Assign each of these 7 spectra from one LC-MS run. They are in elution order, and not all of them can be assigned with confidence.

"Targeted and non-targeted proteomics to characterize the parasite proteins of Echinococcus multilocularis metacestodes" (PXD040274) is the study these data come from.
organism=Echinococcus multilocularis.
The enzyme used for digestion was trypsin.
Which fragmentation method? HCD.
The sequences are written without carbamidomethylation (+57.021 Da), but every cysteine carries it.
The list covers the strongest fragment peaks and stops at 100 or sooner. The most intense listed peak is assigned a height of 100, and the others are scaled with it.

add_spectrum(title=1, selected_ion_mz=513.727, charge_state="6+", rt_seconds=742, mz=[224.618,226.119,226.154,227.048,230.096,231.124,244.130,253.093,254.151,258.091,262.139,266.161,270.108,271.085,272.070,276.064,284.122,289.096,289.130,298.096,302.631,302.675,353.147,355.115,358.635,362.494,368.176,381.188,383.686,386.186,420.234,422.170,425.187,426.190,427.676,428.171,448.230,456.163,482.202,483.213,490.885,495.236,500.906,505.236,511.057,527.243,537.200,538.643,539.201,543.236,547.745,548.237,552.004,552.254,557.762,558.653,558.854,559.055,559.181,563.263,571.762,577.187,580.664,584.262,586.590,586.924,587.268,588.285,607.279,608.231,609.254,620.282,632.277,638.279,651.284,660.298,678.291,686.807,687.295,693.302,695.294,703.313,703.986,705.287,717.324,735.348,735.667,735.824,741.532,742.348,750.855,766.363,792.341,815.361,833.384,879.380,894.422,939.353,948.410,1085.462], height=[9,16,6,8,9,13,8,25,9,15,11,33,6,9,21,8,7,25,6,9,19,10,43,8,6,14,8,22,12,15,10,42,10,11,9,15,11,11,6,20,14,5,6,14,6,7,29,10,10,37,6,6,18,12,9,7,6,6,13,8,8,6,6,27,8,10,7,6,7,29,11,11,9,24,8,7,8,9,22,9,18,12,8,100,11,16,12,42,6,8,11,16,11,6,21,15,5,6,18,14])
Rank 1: CQTGCHKPGVGHGTEPCKHDKPADCDK at M+1 [99%]
Formula: C123H194N42O43S4
Monoisotopic mass: 3075.3168 Da
Share of listed intensity explained: 65%
Bonds covered: 17 of 26
Species: Echinococcus multilocularis
Precursor neutral mass: 3076.318 Da (M+1 peak)
Ion assignments: 705.287 y6; 353.147 y6(2+); 735.824 y12(2+); 422.170 y3; 543.236 y9(2+); 266.161 int HK; 608.231 y5; 537.200 y4; 289.096 b2; 253.093 int HD; 687.295 y11(2+); 381.188 int KHD; 272.070 b2-17; 833.384 y7; 483.213 int GCHK; 948.410 y8; 766.363 int PCKHDK; 386.186 int PCK; 258.091 int PC; 428.171 b7-17(2+); 879.380 y15(2+); 490.885 y12(3+); 362.494 y9(3+); 1085.462 y9; 559.181 int PADCD; 703.313 y19(3+); 735.667 y20(3+); 262.139 y2; 448.230 int PGVGH; 426.190 int CHK; 456.163 int TGCH; 420.234 int HKPG; 586.924 y15(3+) M+1; 427.676 b7-18(2+); 632.277 y16(3+); 298.096 int CH; 254.151 int PGV; 271.085 b2-18; 230.096 int PC-28; 276.064 int DC; 355.115 int GCH; 678.291 y11-18(2+); 651.284 y17(3+); 586.590 y15(3+); 244.130 y2-18; 284.122 int PAD; 660.298 b12(2+); 607.279 y10(2+); 226.154 int KP; 815.361 y7-18; 289.130 int CK

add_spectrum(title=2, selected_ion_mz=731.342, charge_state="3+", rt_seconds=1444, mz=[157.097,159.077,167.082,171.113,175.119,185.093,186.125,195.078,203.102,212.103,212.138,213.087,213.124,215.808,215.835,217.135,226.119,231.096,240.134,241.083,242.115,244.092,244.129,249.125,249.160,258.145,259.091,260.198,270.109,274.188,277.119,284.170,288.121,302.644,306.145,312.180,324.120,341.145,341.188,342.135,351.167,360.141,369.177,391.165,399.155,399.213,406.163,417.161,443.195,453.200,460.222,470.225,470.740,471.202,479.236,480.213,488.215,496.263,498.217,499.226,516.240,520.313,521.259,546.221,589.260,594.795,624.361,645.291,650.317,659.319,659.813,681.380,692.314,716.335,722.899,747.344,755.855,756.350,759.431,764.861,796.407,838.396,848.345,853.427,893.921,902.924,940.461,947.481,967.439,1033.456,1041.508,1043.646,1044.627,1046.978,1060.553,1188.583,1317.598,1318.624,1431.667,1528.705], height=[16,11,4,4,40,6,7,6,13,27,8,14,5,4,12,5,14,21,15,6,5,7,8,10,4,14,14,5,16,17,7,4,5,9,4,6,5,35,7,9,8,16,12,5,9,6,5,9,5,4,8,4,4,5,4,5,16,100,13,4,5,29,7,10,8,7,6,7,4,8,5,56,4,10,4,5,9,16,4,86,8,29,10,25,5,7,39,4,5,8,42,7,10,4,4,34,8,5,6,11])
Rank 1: VGTEEFPNEFTSGDGKPSHR at M+1 [99%]
Formula: C94H139N27O34
Monoisotopic mass: 2189.9978 Da
Share of listed intensity explained: 75%
Bonds covered: 18 of 19
Species: Echinococcus multilocularis
Precursor neutral mass: 2191.004 Da (M+1 peak)
Ion assignments: 496.263 y4; 764.861 y14(2+); 681.380 y6; 1041.508 y10; 175.119 y1; 940.461 y9; 341.145 int PNE; 1188.583 y11; 838.396 y15(2+); 212.103 int PN; 853.427 y8; 231.096 int TE; 488.215 int EFPN; 360.141 int TEE; 756.350 y14-17(2+); 157.097 b2; 270.109 int GTE-18; 240.134 b3-18; 259.091 int EE; 258.145 b3; 213.087 int TE-18; 498.217 b5-18; 203.102 int TE-28; 369.177 b4-18; 159.077 int GT; 1528.705 y14; 716.335 y13(2+); 249.125 int FT; 417.161 int GTEE; 755.855 y14-18(2+); 659.319 y12(2+); 796.407 y7; 589.260 int PNEFT; 341.188 y6(2+); 244.092 int NE; 594.795 y11(2+); 521.259 y10(2+); 186.125 int GK; 902.924 y16(2+); 277.119 int EF; 645.291 b6-18; 1431.667 y13; 241.083 int EE-18; 399.213 y3; 312.180 y2; 185.093 int PS; 624.361 y5; 893.921 y16-18(2+); 288.121 int GTE; 406.163 int EEF; 967.439 y17(2+); 479.236 y4-17; 167.082 int PS-18; 470.740 y9(2+); 650.317 y12-18(2+)

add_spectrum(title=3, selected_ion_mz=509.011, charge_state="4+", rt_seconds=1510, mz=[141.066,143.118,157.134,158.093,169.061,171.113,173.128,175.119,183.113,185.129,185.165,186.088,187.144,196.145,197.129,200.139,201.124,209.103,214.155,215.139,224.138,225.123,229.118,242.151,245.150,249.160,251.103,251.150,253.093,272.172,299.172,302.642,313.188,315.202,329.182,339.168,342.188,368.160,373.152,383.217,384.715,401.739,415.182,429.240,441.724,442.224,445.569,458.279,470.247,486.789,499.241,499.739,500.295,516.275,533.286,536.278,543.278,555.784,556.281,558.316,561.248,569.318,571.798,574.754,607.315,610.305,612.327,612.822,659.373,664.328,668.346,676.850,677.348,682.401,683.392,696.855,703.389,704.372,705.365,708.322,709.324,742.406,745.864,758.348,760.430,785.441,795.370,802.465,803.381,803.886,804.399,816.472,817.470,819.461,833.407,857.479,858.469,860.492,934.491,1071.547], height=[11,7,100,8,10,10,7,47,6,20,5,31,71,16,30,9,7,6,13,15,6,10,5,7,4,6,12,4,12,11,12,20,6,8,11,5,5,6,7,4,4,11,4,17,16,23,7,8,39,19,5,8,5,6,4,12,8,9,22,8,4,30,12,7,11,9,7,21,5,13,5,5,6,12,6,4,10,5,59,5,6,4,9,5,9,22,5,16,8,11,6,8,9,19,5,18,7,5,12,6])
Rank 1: AIQLDYNAAHDHLVSAHR at M+2 [99%]
Formula: C88H135N29O27
Monoisotopic mass: 2030.0082 Da
Share of listed intensity explained: 29%
Bonds covered: 14 of 17
Species: Echinococcus multilocularis
Precursor neutral mass: 2032.015 Da (M+2 peak)
Ion assignments: 157.134 a2; 175.119 y1; 470.247 y4; 569.318 y5; 185.129 b2; 819.461 y7; 536.278 y9(2+); 571.798 y10(2+); 934.491 y8; 682.401 y6; 607.315 y11(2+); 803.886 y14(2+) M+1; 745.864 y13(2+); 803.381 y14(2+); 158.093 y1-17; 1071.547 y9; 313.188 b3; 383.217 y3

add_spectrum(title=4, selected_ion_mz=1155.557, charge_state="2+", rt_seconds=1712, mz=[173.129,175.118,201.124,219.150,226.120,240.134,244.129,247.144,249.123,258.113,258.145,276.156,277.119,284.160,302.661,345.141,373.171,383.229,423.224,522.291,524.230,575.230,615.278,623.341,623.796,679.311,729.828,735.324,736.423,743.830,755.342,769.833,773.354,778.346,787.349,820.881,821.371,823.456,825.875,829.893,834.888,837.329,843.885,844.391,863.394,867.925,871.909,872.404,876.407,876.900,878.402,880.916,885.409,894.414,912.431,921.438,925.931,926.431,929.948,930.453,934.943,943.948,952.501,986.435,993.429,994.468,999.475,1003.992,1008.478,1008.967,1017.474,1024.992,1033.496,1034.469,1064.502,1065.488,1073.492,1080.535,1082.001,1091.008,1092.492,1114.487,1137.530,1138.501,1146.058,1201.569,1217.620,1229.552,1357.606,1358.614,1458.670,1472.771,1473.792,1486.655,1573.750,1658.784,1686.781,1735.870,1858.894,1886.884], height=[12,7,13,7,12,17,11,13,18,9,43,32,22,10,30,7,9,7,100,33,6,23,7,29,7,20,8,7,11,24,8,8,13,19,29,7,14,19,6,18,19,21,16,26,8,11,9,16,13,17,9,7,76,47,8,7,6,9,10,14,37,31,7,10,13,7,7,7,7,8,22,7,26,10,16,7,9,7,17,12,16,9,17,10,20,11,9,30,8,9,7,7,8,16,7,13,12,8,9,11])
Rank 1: KDESDFDRVHQESLTVFEK at M+1 [99%]
Formula: C100H153N27O36
Monoisotopic mass: 2308.0972 Da
Share of listed intensity explained: 71%
Bonds covered: 16 of 18
Species: Echinococcus multilocularis
Precursor neutral mass: 2309.099 Da (M+1 peak)
Ion assignments: 423.224 y3; 885.409 b15-18(2+); 894.414 b15(2+); 258.145 y2-18; 934.943 b16-18(2+); 522.291 y4; 276.156 y2; 943.948 b16(2+); 1229.552 b10; 787.349 b13(2+); 623.341 y5; 1033.496 y17(2+); 844.391 b14(2+) M+1; 743.830 b12(2+); 575.230 b5; 277.119 int FE; 1017.474 b17(2+); 837.329 b7; 1146.058 precursor-18(2+); 679.311 b11(2+); 778.346 b13-18(2+); 834.888 b14-18(2+); 823.456 y7; 249.123 int FE-28; 1082.001 b18(2+); 1064.502 a9; 843.885 b14(2+); 1486.655 b12; 1092.492 b9; 247.144 int VF; 201.124 int SL; 993.429 b8; 1658.784 a14; 173.129 int SL-28; 226.120 b2-18; 1686.781 b14; 1091.008 y18(2+); 244.129 b2; 736.423 y6; 1886.884 b16; 1858.894 a16; 373.171 b3; 1073.492 b18-17(2+); 1358.614 b11 M+1; 1217.620 y10; 1357.606 b11; 1008.967 b17-17(2+); 615.278 b10(2+); 735.324 b12-17(2+); 952.501 y8; 1472.771 y12; 345.141 int QES; 219.150 int VF-28; 1458.670 a12; 1008.478 b17-18(2+); 1024.992 y17-17(2+)

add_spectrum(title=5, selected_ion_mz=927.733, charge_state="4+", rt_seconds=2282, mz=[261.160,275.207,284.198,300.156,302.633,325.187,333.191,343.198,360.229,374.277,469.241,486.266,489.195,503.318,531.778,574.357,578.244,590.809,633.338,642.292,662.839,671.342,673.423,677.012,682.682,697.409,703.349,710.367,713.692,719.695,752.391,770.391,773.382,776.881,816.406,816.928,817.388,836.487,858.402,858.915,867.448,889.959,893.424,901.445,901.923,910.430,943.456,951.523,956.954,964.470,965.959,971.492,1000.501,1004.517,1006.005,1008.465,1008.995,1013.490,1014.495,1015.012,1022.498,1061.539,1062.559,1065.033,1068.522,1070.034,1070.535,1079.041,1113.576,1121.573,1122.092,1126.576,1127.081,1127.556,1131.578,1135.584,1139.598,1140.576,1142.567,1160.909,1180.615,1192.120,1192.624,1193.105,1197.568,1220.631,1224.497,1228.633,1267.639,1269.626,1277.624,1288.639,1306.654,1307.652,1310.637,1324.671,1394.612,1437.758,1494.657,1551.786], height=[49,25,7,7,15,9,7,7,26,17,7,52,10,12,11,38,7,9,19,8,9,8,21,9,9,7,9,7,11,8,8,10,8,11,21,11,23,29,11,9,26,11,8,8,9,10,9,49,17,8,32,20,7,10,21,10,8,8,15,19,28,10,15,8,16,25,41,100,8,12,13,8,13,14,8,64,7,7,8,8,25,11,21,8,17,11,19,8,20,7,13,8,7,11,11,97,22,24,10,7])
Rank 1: LIGTASTTKHENLHQFYSQLIGSTQDYVAEVKK at M+1 [99%]
Formula: C165H260N44O53
Monoisotopic mass: 3705.9002 Da
Share of listed intensity explained: 52%
Bonds covered: 19 of 32
Species: Echinococcus multilocularis
Precursor neutral mass: 3706.903 Da (M+1 peak)
Ion assignments: 1079.041 b19(2+); 1324.671 y12; 1135.584 b20(2+); 951.523 y8; 1070.535 b19-17(2+); 574.357 y5; 836.487 y7; 1070.034 b19-18(2+); 275.207 y2; 1180.615 y10; 1437.758 y13; 1192.624 b21(2+) M+1; 673.423 y6; 1006.005 b18-18(2+); 1267.639 y11; 971.492 b17(2+); 1015.012 b18(2+); 374.277 y3; 1062.559 y9-17; 1127.081 b20-17(2+); 1121.573 b11-18; 503.318 y4; 1192.120 b21(2+); 889.959 b16(2+); 1220.631 b22(2+); 1307.652 y12-17; 531.778 y9-17(2+); 590.809 y10(2+); 662.839 y12(2+); 677.012 b18(3+); 1160.909 y31(3+); 1126.576 b20-18(2+); 719.695 b19(3+); 752.391 b14(2+); 1306.654 y12-18; 300.156 int VAE; 1139.598 b11; 284.198 b3; 343.198 int IGTA; 710.367 y13-18(2+)

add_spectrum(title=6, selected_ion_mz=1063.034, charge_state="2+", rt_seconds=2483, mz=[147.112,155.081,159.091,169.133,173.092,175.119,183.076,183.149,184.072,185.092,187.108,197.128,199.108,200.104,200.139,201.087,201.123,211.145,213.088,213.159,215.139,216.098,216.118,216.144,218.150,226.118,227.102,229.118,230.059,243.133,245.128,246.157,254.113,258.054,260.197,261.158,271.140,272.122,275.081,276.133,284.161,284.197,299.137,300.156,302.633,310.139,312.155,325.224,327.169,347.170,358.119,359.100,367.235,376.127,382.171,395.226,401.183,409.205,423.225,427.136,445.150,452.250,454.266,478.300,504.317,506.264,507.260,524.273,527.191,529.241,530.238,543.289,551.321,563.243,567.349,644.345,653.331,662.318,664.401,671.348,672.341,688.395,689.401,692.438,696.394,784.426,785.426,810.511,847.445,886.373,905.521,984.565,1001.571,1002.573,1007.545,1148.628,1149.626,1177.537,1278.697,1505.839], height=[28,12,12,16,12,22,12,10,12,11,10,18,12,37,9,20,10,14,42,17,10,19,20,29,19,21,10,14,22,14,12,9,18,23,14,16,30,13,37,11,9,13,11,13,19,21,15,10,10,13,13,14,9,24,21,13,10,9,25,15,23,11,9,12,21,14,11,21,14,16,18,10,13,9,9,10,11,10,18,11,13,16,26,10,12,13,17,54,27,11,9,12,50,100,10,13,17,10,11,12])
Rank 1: EAAQFANN[Deamidated]GAFPPDLTFIAK at M+2 [60%]; alternatively EAAQFAN[Deamidated]NGAFPPDLTFIAK at M+2 [20%]; alternatively EAAQFANNGAFPPDLTFIAK at M+3 [10%]
The 1 Da shift has two readings: isotope or deamidation.
Species: Echinococcus multilocularis
Precursor neutral mass: 2124.053 Da (M+2 peak)
Ion assignments (first sequence): 1002.573 y9 M+1; 1001.571 y9; 147.112 y1; 382.171 b4-18; 201.087 b2; 218.150 y2; 254.113 b3-18; 1149.626 y10 M+1; 529.241 b5-18; 272.122 b3; 1148.628 y10; 478.300 y4; 173.092 a2; 183.076 b2-18; 886.373 b9-18; 201.123 y2-17; 692.438 y6; 200.139 y2-18

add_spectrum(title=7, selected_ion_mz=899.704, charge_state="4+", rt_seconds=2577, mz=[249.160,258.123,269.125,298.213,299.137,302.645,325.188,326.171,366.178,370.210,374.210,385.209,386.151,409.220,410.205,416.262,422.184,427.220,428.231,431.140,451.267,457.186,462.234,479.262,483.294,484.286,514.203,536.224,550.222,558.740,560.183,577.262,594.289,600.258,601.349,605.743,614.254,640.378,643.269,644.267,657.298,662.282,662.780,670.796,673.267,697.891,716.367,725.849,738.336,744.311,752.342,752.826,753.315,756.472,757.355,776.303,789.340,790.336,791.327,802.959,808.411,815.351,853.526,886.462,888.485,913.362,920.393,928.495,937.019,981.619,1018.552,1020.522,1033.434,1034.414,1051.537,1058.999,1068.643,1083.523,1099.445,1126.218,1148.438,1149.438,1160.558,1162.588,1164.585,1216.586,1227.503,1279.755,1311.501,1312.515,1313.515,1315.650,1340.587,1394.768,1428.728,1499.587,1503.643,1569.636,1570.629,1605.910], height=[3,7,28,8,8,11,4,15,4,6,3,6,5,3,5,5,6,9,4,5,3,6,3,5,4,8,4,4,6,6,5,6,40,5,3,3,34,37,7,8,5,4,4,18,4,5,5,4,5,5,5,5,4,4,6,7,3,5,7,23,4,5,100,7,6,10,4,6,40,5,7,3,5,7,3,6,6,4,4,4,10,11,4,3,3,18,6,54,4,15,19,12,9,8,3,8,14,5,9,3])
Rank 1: AFPQCQFDHWQLYPGNPLDPNSKPGALVAGIR at M+2 [90%]
Formula: C164H241N45O45S
Monoisotopic mass: 3592.7674 Da
Share of listed intensity explained: 46%
Bonds covered: 11 of 31
Species: Echinococcus multilocularis
Precursor neutral mass: 3594.787 Da (M+2 peak)
Ion assignments: 853.526 y9; 1279.755 y13; 594.289 int PGNPLD; 937.019 y19(2+); 640.378 y13(2+); 269.125 int PGN; 802.959 y16(2+); 326.171 int PLD; 299.137 int PNS; 1394.768 y14; 776.303 int PQCQFD; 1018.552 y20(2+); 1068.643 y11; 370.210 int SKPG; 888.485 y18(2+); 386.151 int PQC; 981.619 y10; 479.262 int PGNPL; 416.262 y4; 697.891 y14(2+); 756.472 y8; 428.231 int WQL; 366.178 int PGNP; 325.188 int NPL; 374.210 int LYP